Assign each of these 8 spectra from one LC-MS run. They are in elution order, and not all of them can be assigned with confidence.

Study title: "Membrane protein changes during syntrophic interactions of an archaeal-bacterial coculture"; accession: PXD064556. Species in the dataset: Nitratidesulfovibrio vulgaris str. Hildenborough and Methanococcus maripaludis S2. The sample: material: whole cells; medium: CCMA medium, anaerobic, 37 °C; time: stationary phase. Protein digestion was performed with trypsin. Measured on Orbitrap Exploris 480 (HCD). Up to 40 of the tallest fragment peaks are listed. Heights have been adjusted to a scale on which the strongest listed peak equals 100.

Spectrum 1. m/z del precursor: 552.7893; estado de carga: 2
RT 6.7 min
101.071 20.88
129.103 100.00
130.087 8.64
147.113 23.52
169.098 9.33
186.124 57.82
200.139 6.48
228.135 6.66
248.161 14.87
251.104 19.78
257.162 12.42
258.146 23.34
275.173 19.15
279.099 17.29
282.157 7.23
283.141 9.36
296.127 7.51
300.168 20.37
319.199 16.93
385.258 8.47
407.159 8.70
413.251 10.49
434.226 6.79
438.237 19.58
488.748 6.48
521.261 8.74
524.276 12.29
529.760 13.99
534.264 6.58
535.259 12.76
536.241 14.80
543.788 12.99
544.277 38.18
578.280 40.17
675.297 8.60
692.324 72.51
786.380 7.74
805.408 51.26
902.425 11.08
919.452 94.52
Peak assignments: 129.10 -> y1-H2O, 130.09 -> y1-NH3, 147.11 -> y1, 169.10 -> b2-NH3, 186.12 -> b2, 200.14 -> int NL-CO, 228.14 -> int NL, 248.16 -> y2, 282.16 -> b3-H2O, 283.14 -> b3-NH3, 300.17 -> b3, 319.20 -> y3, 385.26 -> a4, 413.25 -> b4, 434.23 -> y4, 521.26 -> y5, 524.28 -> y10 2+, 543.79 -> parent-H2O 2+, 544.28 -> parent-NH3 2+, 578.28 -> y6, 675.30 -> y7-NH3, 692.32 -> y7, 786.38 -> b8, 805.41 -> y8, 902.43 -> y9-NH3, 919.45 -> y9
Ranking: {"GKNLNGSDATK": "99%"}
Modifications: none; Calculated mass: 1103.5571 Da; Intensity explained: 77%

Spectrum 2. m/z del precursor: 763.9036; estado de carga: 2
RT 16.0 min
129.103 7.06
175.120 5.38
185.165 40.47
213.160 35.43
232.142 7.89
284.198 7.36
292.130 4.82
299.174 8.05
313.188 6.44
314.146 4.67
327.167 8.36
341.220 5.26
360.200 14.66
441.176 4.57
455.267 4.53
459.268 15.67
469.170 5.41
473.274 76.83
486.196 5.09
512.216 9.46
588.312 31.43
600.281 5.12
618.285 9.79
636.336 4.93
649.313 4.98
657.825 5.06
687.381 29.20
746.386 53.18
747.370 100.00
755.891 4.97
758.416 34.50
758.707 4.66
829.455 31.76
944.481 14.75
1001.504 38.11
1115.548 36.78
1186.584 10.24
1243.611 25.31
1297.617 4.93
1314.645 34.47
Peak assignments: 175.12 -> y1, 185.17 -> a2, 213.16 -> b2, 232.14 -> y2, 284.20 -> b3, 299.17 -> int VAGA, 314.15 -> int AGAN, 341.22 -> b4, 360.20 -> y3, 459.27 -> y4, 588.31 -> y5, 649.31 -> y14-NH3 2+, 657.83 -> y14 2+, 687.38 -> y6, 758.42 -> y7, 829.46 -> y8, 944.48 -> y9, 1001.50 -> y10, 1115.55 -> y11, 1186.58 -> y12, 1243.61 -> y13, 1297.62 -> y14-NH3, 1314.65 -> y14
Ranking: {"IVAGANGDAAVEVQGR": "99%"}
Modifications: none; Calculated mass: 1525.7849 Da; Intensity explained: 59%

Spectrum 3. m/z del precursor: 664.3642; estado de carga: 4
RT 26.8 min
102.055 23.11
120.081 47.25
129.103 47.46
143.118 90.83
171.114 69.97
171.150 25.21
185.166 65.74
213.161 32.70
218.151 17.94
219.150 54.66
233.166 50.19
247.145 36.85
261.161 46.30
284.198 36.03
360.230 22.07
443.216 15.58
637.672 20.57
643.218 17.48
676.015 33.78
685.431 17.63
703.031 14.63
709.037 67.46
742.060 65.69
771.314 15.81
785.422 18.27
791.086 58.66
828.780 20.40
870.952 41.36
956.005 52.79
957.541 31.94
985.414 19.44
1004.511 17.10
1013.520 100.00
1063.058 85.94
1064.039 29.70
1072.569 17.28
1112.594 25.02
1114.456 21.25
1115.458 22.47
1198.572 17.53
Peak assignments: 102.06 -> imm(E), 120.08 -> imm(F), 129.10 -> y1-H2O, 143.12 -> a2, 171.11 -> b2, 185.17 -> int VI-CO, 213.16 -> int VI, 218.15 -> y2, 219.15 -> int FV-CO, 233.17 -> int IF-CO, 247.15 -> int FV, 261.16 -> int IF, 284.20 -> b3, 360.23 -> int VIF, 637.67 -> y18 3+, 676.02 -> y19 3+, 685.43 -> y6, 709.04 -> y20 3+, 742.06 -> y21 3+, 791.09 -> y22 3+, 828.78 -> y23 3+, 870.95 -> y16 2+, 956.01 -> y18 2+, 957.54 -> y9, 1004.51 -> y19-H2O 2+, 1013.52 -> y19 2+, 1063.06 -> y20 2+, 1072.57 -> y10, 1112.59 -> y21 2+
Ranking: {"AVIFVVDGLGDRPDKN(deam)GNTPLKEAK": "85%"}
Modifications: deamidation on N16; Calculated mass: 2653.4075 Da; Intensity explained: 86%

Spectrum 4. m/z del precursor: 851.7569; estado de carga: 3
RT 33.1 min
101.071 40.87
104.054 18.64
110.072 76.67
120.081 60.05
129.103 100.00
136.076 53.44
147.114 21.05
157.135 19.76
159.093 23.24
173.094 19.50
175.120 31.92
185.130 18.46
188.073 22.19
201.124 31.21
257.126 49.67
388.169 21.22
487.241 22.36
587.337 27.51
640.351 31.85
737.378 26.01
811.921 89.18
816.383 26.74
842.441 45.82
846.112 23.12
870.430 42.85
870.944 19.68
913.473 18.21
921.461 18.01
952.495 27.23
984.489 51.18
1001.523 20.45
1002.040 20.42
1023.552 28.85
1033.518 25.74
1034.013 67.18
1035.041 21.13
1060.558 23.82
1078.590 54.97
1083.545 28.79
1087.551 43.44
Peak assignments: 101.07 -> a2, 104.05 -> imm(M), 110.07 -> imm(H), 175.12 -> y1, 257.13 -> b3, 388.17 -> b4, 487.24 -> b5, 1001.52 -> y20-CH4SO 2+, 1023.55 -> y10-CH4SO, 1033.52 -> y20 2+, 1034.01 -> y20 2+ isotope, 1087.55 -> y10
Ranking: {"AGQMVVDITGGEGIHPPNLM(ox)VGGMR as its M+1 isotope": "35%", "AGQMVVDITGGEGIHPPN(deam)LMVGGM(ox)R": "10%", "AGQMVVDITGGEGIHPPNLMVGGM(ox)R as its M+1 isotope": "10%"}

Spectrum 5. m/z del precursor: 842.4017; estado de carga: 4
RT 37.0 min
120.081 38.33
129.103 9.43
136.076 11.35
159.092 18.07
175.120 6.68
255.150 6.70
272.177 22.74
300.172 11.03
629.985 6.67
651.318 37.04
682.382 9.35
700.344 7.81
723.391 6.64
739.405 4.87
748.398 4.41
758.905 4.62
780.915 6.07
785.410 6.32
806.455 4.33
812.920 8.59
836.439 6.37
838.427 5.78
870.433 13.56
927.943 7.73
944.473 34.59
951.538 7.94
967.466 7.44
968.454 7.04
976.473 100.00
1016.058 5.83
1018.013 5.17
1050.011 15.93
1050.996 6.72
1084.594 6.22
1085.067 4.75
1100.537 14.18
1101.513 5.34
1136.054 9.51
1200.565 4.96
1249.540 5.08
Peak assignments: 120.08 -> imm(F), 136.08 -> imm(Y), 159.09 -> imm(W), 175.12 -> y1, 272.18 -> a2, 300.17 -> b2, 651.32 -> y16 3+, 682.38 -> y11 2+, 700.34 -> y17 3+, 739.41 -> y12 2+, 780.92 -> y13-CH4SO 2+, 812.92 -> y13 2+, 870.43 -> y14 2+, 927.94 -> y15 2+, 944.47 -> y16-CH4SO 2+, 967.47 -> y16-H2O 2+, 976.47 -> y16 2+, 1018.01 -> y17-CH4SO 2+, 1050.01 -> y17 2+, 1100.54 -> y18 2+, 1136.05 -> y19 2+, 1200.57 -> y20 2+, 1249.54 -> b10-H2O
Ranking: {"WLWTDTYEATFPDDM(ox)NPHLSQEVLERR as its M+1 isotope": "90%"}
Modifications: oxidation on M15; Calculated mass: 3364.5459 Da; Intensity explained: 79%

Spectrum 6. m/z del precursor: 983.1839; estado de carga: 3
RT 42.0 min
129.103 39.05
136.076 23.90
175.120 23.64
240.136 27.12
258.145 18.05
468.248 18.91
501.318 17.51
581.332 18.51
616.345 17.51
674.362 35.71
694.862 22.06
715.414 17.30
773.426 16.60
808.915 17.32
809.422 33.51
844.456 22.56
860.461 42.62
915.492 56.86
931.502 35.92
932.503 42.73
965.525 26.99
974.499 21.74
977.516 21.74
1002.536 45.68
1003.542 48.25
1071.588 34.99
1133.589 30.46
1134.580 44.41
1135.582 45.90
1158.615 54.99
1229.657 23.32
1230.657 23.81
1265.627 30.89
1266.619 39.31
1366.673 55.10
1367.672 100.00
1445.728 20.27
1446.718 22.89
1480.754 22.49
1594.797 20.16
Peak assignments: 136.08 -> imm(Y), 175.12 -> y1, 501.32 -> y5, 616.35 -> y6, 694.86 -> b13 2+, 715.41 -> y7, 808.92 -> b15 2+, 809.42 -> b8-H2O, 844.46 -> y8, 915.49 -> y9, 1071.59 -> y11, 1158.62 -> y12, 1229.66 -> y13, 1230.66 -> y13 isotope, 1445.73 -> y15
Ranking: {"VRVGDDGKVLDYAIDTASGVAEVDAAALR as its M+1 isotope": "90%"}
Modifications: none; Calculated mass: 2945.5094 Da; Intensity explained: 32%

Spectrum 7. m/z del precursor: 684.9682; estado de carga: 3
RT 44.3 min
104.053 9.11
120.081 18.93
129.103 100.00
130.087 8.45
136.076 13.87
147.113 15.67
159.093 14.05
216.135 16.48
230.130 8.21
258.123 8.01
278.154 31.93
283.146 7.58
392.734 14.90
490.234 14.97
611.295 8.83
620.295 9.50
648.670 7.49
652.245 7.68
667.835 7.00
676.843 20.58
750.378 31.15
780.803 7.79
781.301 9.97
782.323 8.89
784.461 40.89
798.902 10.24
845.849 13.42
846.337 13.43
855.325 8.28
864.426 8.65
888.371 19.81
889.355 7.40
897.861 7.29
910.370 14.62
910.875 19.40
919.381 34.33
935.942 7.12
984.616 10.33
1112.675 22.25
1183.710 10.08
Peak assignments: 104.05 -> imm(M), 120.08 -> imm(F), 129.10 -> y1-H2O, 130.09 -> y1-NH3, 136.08 -> imm(Y), 147.11 -> y1, 216.14 -> b2, 278.15 -> y2, 490.23 -> y4, 782.32 -> b12 2+, 845.85 -> y13 2+, 888.37 -> b14 2+, 910.37 -> y14-H2O 2+, 910.88 -> y14-NH3 2+, 919.38 -> y14 2+
Ranking: {"SKFYFNDFTDLFPDMK and a calcium ion in place of two protons (+37.947 Da), position not fixed by the fragments": "40%"}

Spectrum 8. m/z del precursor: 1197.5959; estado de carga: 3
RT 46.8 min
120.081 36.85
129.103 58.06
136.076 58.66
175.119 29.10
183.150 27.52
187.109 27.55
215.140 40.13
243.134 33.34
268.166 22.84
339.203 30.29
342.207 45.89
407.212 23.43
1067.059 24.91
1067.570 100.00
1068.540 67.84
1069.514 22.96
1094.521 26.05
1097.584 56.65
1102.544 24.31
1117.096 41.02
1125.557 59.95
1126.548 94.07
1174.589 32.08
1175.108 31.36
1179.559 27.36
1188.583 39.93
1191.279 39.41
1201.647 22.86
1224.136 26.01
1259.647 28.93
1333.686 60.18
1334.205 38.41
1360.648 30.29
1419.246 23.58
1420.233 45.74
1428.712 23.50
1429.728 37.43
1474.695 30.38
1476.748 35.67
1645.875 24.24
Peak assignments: 120.08 -> imm(F), 136.08 -> imm(Y), 175.12 -> y1, 215.14 -> a2, 243.13 -> b2, 342.21 -> b3, 407.21 -> y3, 1068.54 -> y9, 1125.56 -> y10, 1179.56 -> y11-NH3, 1188.58 -> b21-NH3 2+, 1428.71 -> b13, 1429.73 -> b13 isotope, 1474.70 -> y13
Ranking: {"EIVITAVDEKSNEPESFILN(deam)YAGGQFTEVMTR as its M+2 isotope": "40%", "EIVITAVDEKSN(deam)EPESFILNYAGGQFTEVMTR as its M+2 isotope": "15%"}